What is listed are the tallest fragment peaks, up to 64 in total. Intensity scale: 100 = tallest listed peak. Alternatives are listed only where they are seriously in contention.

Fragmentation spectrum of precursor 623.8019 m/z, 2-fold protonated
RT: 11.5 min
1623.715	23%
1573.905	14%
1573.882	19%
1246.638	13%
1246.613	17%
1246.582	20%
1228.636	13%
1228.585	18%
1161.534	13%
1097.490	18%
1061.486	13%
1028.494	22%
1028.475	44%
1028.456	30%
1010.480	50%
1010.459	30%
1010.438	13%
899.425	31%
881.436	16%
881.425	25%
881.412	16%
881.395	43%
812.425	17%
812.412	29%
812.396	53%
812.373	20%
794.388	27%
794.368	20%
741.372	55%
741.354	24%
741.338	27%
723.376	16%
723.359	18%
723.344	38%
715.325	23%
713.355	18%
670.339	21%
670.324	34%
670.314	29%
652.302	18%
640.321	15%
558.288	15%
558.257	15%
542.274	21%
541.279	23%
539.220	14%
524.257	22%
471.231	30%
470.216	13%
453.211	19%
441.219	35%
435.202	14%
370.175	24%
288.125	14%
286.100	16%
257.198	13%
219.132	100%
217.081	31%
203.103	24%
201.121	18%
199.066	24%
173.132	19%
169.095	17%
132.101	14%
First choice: TPSGQAGAAASESL, 0.90
Chemical formula: C50H83N15O22 | Calculated mass: 1245.5837 Da | Error: +4.4 ppm | Share of listed intensity explained: 34% | Bonds covered: 6 of 13 | Taxon: Homo sapiens | Precursor neutral mass: 1245.589 Da
Annotation: 132.101 = y1; 219.132 = y2; 435.202 = y4; 670.314 = b8; 741.354 = b9; 812.396 = b10; 899.425 = b11; 1028.456 = b12; 201.121 = y2-H2O; 453.211 = b5-H2O; 652.302 = b8-H2O; 723.344 = b9-H2O; 794.388 = b10-H2O; 881.412 = b11-H2O; 1010.459 = b12-H2O; 1097.490 = b13-H2O; 713.355 = a9; 1246.582 = prec

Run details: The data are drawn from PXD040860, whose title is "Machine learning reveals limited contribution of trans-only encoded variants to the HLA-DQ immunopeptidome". The sample was prepared from Homo sapiens. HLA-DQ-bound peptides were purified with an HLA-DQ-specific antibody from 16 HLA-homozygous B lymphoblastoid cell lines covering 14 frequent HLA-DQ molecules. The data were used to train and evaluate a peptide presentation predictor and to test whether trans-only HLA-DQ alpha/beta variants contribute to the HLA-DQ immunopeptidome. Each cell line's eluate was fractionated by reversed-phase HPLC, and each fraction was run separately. Conditions of this sample: run type: fraction series; strain: IHW09090; material: HLA-homozygous B lymphoblastoid cells; medium: RPMI with 15% fetal bovine serum and sodium pyruvate; extract: HLA-DQ-bound peptides (SPVL3 antibody affinity eluate); fraction: RP-HPLC fraction 17. Peptides analyzed as is, no protease digest. Which instrument? TripleTOF 5600.